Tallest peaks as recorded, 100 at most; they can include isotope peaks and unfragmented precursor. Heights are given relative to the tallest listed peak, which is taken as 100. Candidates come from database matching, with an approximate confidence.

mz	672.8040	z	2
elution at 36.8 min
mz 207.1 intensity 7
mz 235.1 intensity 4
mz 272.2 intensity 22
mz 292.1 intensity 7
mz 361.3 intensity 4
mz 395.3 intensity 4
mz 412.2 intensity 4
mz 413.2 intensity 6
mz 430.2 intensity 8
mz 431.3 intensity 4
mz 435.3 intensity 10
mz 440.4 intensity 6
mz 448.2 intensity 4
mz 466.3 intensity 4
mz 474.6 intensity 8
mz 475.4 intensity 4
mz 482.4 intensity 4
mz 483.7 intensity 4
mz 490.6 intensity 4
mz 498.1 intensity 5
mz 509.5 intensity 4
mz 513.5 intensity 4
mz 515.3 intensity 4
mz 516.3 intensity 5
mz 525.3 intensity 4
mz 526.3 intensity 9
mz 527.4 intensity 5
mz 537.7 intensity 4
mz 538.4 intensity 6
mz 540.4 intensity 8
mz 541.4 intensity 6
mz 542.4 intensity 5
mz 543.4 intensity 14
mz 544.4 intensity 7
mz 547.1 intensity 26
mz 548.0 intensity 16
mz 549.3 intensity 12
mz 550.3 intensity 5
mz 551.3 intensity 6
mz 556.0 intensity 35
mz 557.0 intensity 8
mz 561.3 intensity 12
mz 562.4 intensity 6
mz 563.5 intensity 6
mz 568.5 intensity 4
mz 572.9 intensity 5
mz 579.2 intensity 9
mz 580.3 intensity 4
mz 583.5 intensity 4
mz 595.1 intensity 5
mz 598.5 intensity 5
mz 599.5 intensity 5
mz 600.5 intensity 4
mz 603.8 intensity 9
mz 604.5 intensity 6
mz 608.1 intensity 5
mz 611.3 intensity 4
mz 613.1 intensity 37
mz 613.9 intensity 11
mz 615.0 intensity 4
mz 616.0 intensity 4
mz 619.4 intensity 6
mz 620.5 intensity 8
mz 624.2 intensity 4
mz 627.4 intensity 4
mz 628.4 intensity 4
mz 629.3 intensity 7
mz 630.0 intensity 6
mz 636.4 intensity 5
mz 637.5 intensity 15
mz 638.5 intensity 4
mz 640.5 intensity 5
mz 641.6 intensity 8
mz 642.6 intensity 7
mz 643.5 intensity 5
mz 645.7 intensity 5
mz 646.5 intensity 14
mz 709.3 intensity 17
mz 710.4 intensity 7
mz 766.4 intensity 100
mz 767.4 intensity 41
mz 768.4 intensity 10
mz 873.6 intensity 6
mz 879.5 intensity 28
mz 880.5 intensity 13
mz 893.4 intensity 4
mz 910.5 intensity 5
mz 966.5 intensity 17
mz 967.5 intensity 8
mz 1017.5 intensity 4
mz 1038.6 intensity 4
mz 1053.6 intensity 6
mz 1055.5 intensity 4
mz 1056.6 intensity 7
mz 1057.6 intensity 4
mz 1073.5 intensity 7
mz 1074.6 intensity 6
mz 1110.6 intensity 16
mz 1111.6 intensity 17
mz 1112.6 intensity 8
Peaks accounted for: y2 +PR 272.2, y3 +Y 435.3, y4 +N 549.3, y5 +C(+57.02) 709.3, y6 +G 766.4, y7 +L 879.5, y8 +S 966.5, y10 +GS 1110.6, y10++ 556.0, b2 +SF 235.1, b3 +G 292.1, b5 +SS 466.3, b6 +L 579.2, b7 +G 636.4, b9 +C(+57.02)N 910.5, b10 +Y 1073.5, y11-H2O++ 620.5, b4-H2O 361.3, b5-H2O 448.2, b6-H2O 561.3, b9-NH3 893.4, b10-H2O 1055.5, a2 207.1, y4 isotope 550.3, b6 isotope 580.3, y5 isotope 710.4, y6 isotope 767.4, y7 isotope 880.5, y8 isotope 967.5, b10 isotope 1074.6
Assignment: SFGSSLGC(+57.02)NYPR
Certainty: confident, 99%
Precursor error: +0.5 ppm
Share of listed intensity explained: 47%
Bonds covered: 9 of 11
Precursor neutral mass: 1343.593 Da

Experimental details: The study follows the in vivo turnover of gut microbiota proteins in mice by feeding a 15N-labelled diet and collecting stool over 10 time points. Heavy-labelled samples were mixed 1:1 with an unlabelled day 0 reference and analysed by metaproteomics with protein stable isotope probing. Conditions of this sample: organism: Mus musculus gut microbiota; material: stool; treatment: 15N-labelled diet; mixture: labelled sample plus unlabelled day 0 reference. For digestion, trypsin was used. The mass spectrometer used was LTQ Orbitrap Elite, with CID as the fragmentation method. The fragment scans are low resolution (about ±0.5 m/z).